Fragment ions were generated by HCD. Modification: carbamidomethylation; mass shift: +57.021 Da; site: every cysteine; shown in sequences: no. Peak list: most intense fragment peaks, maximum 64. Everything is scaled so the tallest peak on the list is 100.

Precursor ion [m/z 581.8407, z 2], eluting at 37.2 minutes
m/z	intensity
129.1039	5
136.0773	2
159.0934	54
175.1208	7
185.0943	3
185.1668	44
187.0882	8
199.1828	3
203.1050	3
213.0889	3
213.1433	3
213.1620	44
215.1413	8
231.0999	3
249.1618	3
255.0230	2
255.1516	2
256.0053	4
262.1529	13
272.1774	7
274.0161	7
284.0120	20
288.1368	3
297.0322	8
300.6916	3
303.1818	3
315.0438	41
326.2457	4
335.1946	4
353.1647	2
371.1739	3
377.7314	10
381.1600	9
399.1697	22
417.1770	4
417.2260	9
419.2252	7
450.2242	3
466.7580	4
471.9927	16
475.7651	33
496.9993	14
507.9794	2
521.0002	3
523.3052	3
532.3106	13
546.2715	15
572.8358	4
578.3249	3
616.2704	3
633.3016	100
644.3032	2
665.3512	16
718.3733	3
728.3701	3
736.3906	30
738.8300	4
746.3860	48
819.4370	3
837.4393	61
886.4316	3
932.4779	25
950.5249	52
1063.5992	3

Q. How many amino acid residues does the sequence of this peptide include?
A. It has 11 residues.

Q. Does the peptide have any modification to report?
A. No, nothing to report.

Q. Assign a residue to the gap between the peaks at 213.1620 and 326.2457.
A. For a gap of 113.0837, the match is leucine or isoleucine (L/I), with residue mass 113.0841.

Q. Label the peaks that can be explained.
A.
335.19  y3
450.22  y4
578.32  y5
665.35  y6
736.39  y7
837.44  y8
419.23  y8 2+
950.52  y9
475.77  y9 2+
1063.60  y10
532.31  y10 2+
213.16  b2
326.25  b3
129.10  y1-H2O
718.37  y7-H2O
819.44  y8-H2O
466.76  y9-H2O 2+
523.31  y10-H2O 2+
185.17  a2
572.84  precursor-H2O 2+

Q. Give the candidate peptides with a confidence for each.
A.
* VLLTASKDSTK (high, 99%)

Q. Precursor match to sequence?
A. Theoretical m/z = 581.8375, thus error = +5.5 ppm.

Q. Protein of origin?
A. FLYWCH family member 2 (FLYWCH2, Q96CP2), residues 43 to 53.